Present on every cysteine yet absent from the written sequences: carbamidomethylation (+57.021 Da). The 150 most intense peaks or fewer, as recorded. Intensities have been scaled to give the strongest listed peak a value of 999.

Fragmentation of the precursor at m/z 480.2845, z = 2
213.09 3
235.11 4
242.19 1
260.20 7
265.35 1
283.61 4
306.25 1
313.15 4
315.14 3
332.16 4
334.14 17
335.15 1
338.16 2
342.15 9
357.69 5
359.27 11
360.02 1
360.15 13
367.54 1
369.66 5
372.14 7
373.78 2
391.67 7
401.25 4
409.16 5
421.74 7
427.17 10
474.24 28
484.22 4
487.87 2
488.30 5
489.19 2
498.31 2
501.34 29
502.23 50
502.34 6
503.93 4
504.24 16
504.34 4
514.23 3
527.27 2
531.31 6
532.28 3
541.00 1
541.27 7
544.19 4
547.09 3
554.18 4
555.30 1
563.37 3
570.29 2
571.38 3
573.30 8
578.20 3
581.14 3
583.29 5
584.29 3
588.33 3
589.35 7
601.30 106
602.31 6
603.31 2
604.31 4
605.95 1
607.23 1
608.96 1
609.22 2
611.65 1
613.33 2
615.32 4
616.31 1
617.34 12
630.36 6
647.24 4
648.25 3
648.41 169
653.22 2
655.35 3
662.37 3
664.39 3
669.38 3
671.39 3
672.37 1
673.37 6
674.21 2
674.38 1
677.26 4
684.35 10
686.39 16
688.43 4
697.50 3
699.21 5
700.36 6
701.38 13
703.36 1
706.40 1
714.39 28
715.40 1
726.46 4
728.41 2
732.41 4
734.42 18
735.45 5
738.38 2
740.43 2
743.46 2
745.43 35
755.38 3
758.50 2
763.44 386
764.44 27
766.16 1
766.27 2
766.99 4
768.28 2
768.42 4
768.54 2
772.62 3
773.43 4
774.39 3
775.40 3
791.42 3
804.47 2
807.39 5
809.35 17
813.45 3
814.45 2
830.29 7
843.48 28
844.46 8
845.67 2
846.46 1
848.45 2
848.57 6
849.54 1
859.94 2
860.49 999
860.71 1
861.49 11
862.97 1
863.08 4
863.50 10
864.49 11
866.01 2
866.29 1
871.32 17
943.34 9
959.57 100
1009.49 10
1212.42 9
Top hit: VPDFAAVLK [0.99]
Modifications: none
Formula: C46H74N10O12
Monoisotopic mass: 958.5488 Da
Precursor error: +5.9 ppm
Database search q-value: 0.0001
Order taken from the database: none
Assignments: 213.09 = int. PD, 242.19 = y2-H2O, 260.20 = y2, 334.14 = int. DFA, 335.15 = int. DFA iso1, 359.27 = y3, 421.74 = y8-H2O^2, 501.34 = y5, 502.23 = int. PDFAA, 583.29 = b6-H2O, 584.29 = b6-H2O iso1, 601.30 = b6, 602.31 = b6 iso1, 603.31 = b6 iso2, 648.41 = y6, 672.37 = a7, 700.36 = b7, 745.43 = y7-H2O, 763.44 = y7, 764.44 = y7 iso1, 813.45 = b8, 814.45 = b8 iso1, 860.49 = y8, 861.49 = y8 iso1

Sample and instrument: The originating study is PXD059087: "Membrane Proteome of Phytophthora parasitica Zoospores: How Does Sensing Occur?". Source organism: Phytophthora nicotianae. Sample conditions: material: zoospore flagella membrane fraction; time: zoospore stage; medium: V8 liquid medium, then 2% water agar for 7 days, zoospores released in water; extract: membrane-enriched (Mem-PER), SDS-PAGE gel band in-gel tryptic digest. The protein sample was treated with trypsin for digestion. Data were collected on timsTOF Pro.